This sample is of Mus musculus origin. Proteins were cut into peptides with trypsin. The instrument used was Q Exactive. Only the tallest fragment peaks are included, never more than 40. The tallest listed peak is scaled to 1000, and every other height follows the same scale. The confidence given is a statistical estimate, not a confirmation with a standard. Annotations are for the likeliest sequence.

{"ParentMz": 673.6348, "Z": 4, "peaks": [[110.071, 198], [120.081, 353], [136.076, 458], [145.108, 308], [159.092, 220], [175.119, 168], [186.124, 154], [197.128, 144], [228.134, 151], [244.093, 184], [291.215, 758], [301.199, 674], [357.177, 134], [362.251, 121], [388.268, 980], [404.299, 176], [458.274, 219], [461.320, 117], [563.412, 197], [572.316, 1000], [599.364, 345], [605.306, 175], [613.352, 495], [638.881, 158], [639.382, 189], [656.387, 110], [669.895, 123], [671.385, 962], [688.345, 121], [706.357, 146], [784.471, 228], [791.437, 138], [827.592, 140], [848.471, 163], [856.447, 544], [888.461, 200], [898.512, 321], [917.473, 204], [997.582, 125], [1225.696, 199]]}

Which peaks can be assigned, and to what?
291.215 = y1+ +K(itraq4), 388.268 = y2+ +P, 599.364 = y4+ +PN, 856.447 = y6+ +PC(cam), 613.352 = y8++ +PK(itraq4), 669.895 = y9++ +L, 791.437 = y11++ +DQ, 458.274 = b3+ +(itraq4)-EAL, 572.316 = b4+ +N, 671.385 = b5+ +V, 784.471 = b6+ +I, 898.512 = b7+ +N, 997.582 = b8+ +V, 1225.696 = b10+ +ID, 186.124 = y2-NH3++, 228.134 = internal-LN, 244.093 = internal-DQ, 357.177 = internal-IDQ, 145.108 = cleaved tag

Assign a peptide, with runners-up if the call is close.
* (itraq4)-EALNVINVIDQLPK(itraq4)PC(cam)PNPK(itraq4) (prob. 99%)

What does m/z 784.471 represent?
Peak m/z 784.471 -> b6+: the first 6 residues (EALNVI), charge 1+.